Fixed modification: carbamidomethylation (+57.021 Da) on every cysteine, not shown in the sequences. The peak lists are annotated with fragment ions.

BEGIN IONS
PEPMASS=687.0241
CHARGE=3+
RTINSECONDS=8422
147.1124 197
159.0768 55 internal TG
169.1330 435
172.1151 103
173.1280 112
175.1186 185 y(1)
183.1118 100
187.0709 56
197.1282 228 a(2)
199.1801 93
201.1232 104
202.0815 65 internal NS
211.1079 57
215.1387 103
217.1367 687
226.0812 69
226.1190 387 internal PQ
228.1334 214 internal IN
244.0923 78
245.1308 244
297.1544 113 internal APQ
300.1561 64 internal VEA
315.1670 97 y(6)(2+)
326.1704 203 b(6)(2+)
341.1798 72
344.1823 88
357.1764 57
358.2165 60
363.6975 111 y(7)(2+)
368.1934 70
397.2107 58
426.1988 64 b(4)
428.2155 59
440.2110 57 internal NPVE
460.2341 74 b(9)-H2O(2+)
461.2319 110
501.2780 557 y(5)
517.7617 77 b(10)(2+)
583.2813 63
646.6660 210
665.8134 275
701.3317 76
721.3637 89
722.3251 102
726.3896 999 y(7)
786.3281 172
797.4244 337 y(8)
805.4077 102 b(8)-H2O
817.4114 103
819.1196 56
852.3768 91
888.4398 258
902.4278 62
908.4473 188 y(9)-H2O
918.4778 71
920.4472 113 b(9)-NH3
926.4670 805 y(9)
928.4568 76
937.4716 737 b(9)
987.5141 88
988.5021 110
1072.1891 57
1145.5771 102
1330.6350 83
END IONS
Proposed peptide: (-17.03)-QINSKPATNPVEAPQPATGR
P(correct): 99%
Modifications: cyclisation to pyroglutamate on the N-terminus
Formula: C88H143N27O30
Monoisotopic mass: 2058.0494 Da
Mass error: +0.5 ppm
Cleavages seen: 10 of 19
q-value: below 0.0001
Observed mass: 2058.050 Da

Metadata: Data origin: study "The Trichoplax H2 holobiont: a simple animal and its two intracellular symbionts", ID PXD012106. Taxonomy: Trichoplax sp. H2. Conditions of this sample: material: whole animals. The enzyme used for digestion was trypsin. Acquisition: HCD on Q Exactive.